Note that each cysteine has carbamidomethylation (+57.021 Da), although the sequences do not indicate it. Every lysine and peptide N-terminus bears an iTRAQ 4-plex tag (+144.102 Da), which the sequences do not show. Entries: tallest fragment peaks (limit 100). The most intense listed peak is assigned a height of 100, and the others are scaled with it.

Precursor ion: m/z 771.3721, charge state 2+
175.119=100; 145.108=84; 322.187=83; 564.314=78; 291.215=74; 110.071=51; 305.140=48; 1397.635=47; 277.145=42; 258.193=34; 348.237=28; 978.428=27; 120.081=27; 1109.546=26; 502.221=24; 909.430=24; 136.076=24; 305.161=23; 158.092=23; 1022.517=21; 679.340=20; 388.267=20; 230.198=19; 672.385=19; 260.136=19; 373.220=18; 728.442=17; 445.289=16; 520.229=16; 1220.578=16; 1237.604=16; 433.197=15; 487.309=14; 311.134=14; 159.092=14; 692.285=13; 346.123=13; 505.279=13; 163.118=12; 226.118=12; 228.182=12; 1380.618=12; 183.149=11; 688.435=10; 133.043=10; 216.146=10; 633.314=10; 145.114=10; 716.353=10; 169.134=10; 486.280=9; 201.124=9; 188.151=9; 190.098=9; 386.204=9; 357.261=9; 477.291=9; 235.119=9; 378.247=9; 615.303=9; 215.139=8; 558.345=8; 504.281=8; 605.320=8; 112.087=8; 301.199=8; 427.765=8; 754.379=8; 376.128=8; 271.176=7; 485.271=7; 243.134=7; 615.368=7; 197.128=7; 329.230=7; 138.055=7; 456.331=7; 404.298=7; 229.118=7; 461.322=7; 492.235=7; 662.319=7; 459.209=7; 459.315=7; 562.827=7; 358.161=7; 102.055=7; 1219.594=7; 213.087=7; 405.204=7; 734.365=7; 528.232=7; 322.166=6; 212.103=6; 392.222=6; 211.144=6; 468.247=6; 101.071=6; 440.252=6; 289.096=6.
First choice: CQSLTEDLEFR (99%)
Modified residues: only the fixed ones
Elemental formula: C62[13C]3H104N17[15N]O23S
Theoretical neutral mass: 1540.7313 Da
Error: -1.1 ppm
Source protein: Lamin-B1 (Lmnb1, P14733)
Taxon: Mus musculus
Neutral mass: 1540.730 Da
Stretches of unproven order: L8-E9
What each peak is: 175.119 y1, 322.187 y2, 564.314 y4, 679.340 y5, 909.430 y7, 1022.517 y8, 1109.546 y9, 1237.604 y10, 305.140 b1, 433.197 b2, 520.229 b3, 633.314 b4, 734.365 b5, 978.428 b7, 158.092 y1-NH3, 305.161 y2-NH3, 662.319 y5-NH3, 1219.594 y10-H2O, 502.221 b3-H2O, 615.303 b4-H2O, 716.353 b5-H2O, 277.145 a1, 405.204 a2, 492.235 a3, 605.320 a4, 197.128 LT-H2O internal, 201.124 SL internal, 215.139 LT internal, 229.118 DL internal, 243.134 LE internal, 346.123 TED internal, 358.161 EDL internal, 459.209 LTED internal, 101.071 imm Q, 102.055 imm E, 112.087 imm R-NH3, 120.081 imm F, 133.043 imm C(cam), 145.108 tag ion

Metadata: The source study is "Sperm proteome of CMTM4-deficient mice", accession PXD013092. organism=Mus musculus. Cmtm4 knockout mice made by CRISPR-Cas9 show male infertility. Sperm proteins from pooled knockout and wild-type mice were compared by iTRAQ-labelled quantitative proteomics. Experimental condition: material: sperm; itraq mix: Cmtm4 knockout and wild type. For digestion, trypsin was used. What were the spectra measured on? Q Exactive.